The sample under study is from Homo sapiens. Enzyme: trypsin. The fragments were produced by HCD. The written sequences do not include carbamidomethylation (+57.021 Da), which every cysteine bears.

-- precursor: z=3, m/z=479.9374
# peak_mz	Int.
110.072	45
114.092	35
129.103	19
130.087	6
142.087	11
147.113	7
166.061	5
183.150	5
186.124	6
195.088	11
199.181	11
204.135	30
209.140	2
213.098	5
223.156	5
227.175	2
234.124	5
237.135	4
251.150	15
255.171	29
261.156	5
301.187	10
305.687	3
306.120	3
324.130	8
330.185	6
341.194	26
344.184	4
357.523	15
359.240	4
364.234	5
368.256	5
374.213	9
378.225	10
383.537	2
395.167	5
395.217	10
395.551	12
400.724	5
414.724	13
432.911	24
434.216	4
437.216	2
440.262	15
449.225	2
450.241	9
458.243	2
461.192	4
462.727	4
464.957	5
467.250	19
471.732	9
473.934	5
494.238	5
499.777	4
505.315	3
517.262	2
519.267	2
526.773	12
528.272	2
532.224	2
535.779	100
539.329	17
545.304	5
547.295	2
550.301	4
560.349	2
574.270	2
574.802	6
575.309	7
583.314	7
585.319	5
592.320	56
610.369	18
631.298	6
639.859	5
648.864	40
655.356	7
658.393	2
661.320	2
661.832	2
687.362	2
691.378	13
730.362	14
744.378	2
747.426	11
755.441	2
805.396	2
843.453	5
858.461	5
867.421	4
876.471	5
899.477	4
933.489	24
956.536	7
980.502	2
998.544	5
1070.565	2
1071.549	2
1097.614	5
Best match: [Acetyl]-VILHGEHAVVHGK (very high, 99%)
Modified residues: acetylation on the N-terminus | Chemical formula: C65H104N20O17 | Mass error: +1.1 ppm | Matched intensity: 78% | Backbone bonds with an ion: 12 of 12 | Taxon: Homo sapiens
Ion assignments: immonium H (110.072); a1 (114.092); y1-18 (129.103); y1-17 (130.087); b1 (142.087); y1 (147.113); y2-18 (186.124); int. HG (195.088); y2 (204.135); int. VH-28 (209.140); int. LH-28 (223.156); a2 (227.175); int. VH (237.135); int. LH (251.150); b2 (255.171); y6(2+) (305.687); int. HGE-18 (306.120); int. HGE (324.130); y3 (341.194); y10(3+) (357.523); int. ILH (364.234); b3 (368.256); y7(2+) (374.213); int. GEHA (395.167); y11(3+) (395.217); y11(3+) M+1 (395.551); b7(2+) (414.724); y12(3+) (432.911); int. LHGE (437.216); y4 (440.262); b8(2+) (450.241); y9-18(2+) (458.243); int. HGEH (461.192); y9(2+) (467.250); parent-18(3+) (473.934); b9(2+) (499.777); b4 (505.315); y10-18(2+) (526.773); y10(2+) (535.779); y5 (539.329); y11-18(2+) (583.314); y11(2+) (592.320); y6 (610.369); y12-18(2+) (639.859); y12(2+) (648.864); b6 (691.378); y7 (747.426); y8-18 (858.461); y8 (876.471); b8 (899.477); y9 (933.489); b9 (998.544); b10 (1097.614)